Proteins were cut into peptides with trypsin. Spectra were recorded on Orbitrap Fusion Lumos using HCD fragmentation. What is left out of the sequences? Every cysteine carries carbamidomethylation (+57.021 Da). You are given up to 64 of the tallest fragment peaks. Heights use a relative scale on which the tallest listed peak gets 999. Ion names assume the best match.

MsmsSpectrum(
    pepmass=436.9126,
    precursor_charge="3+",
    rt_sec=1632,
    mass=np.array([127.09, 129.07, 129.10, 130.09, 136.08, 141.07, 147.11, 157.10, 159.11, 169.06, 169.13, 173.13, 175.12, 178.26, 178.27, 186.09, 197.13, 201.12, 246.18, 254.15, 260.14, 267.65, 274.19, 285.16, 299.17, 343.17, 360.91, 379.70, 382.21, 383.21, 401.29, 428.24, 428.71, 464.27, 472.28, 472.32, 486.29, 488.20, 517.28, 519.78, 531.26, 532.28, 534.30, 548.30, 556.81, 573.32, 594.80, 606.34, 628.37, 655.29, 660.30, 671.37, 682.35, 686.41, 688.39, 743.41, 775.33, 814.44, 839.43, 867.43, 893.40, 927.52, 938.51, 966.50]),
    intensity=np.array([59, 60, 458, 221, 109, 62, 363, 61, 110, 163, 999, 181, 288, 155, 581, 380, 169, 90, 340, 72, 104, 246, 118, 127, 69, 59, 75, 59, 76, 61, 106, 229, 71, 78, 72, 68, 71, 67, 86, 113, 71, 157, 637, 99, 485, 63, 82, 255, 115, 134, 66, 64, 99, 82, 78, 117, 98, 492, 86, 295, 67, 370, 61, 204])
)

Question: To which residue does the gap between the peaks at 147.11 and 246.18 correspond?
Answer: Taking the difference yields 99.07, in agreement with valine (V), residue mass 99.07.

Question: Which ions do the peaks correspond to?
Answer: y1 +K at 147.11 | y2 +V at 246.18 | y4 +PE at 472.28 | y5 +R at 628.37 | y6 +D at 743.41 | y7 +A at 814.44 | y8 +L at 927.52 | y8 2+ at 464.27 | y10 2+ +GQ at 556.81 | y11 2+ +V at 606.34 | b2 +PV at 197.13 | b3 +G at 254.15 | b4 +Q at 382.21 | b10 2+ at 532.28 | y1-H2O at 129.10 | y1-NH3 at 130.09 | y9-NH3 2+ at 519.78 | y10-NH3 2+ at 548.30 | a2 at 169.13 | int. VG at 157.10 | int. GQ at 186.09 | int. VGQ at 285.16 | int. GQL at 299.17 | int. ADR at 343.17 | int. RPE at 383.21

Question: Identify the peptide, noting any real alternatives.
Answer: PVGQLADRPEVK
Reliability: 99%

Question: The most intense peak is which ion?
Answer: Ion: a2. m/z: 169.13. Corresponds to the first 2 residues (PV), charge 1+, minus CO.

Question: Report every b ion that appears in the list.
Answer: b2, b3, b4 and b10.